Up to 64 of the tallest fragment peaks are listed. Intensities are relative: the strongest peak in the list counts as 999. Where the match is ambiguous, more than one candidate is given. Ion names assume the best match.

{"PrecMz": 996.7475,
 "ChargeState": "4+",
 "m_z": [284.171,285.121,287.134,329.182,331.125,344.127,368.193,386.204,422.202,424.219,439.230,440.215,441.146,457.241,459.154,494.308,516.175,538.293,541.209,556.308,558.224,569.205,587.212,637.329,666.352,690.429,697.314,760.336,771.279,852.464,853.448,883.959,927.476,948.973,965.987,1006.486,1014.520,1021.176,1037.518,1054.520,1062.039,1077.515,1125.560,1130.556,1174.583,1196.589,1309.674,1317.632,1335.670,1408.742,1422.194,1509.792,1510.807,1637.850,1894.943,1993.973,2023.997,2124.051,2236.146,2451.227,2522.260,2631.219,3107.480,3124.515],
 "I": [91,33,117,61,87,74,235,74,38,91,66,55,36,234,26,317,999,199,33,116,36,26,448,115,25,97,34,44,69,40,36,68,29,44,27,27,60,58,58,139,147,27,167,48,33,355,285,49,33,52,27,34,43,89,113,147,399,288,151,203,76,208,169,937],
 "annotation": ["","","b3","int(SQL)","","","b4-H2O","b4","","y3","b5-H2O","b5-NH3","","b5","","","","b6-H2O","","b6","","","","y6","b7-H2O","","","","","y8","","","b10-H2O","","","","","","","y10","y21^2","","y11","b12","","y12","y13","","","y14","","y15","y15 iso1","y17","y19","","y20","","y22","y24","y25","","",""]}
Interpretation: NATVAVQGFGNAGQFASQLVEEQGATVIAASDSKGGVYNK - high
PTMs: none
Elemental formula: C172H271N49O60
Monoisotopic mass: 3982.9661 Da
Mass error: -1.3 ppm
Protein match: Glutamate dehydrogenase (gdhA, A0A060HPJ2)
Protein positions: 212-251
Protein's organism: Nitrososphaera viennensis
Observed mass: 3982.961 Da

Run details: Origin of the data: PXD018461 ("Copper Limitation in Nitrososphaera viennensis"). Taxon: Nitrososphaera viennensis EN76. Conditions of this sample: strain: EN76; material: cells; treatment: copper limitation (TETA chelator); time: 13 days; extract: TRIzol protein extract. For digestion, trypsin was used. Instrument for these spectra: Q Exactive Plus. The peak lists were processed by MaxQuant, which moves fragments of known charge to their 1+ m/z.